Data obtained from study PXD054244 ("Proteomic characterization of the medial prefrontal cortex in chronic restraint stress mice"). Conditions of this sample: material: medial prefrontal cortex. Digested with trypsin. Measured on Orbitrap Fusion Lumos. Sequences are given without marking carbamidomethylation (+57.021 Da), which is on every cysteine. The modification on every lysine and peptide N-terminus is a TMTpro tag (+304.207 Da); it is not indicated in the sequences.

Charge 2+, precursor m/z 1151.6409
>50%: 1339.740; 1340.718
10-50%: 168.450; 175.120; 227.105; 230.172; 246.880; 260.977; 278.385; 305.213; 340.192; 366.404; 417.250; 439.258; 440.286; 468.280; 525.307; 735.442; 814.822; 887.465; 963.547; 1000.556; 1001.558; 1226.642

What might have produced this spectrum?
YGPLLDLPELPFPELER
Assignment confidence: 0.99

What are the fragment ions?
175.12 [y1]; 417.25 [y3]; 887.47 [y7]; 1000.56 [y8]; 1226.64 [y10]; 1339.74 [y11]; 468.28 [b1]; 525.31 [b2]; 735.44 [b4]; 963.55 [b6]; 440.29 [a1]; 227.11 [int(PE)]; 340.19 [int(LPE)]; 439.26 [int(PLLD)]; 1001.56 [y8 iso1]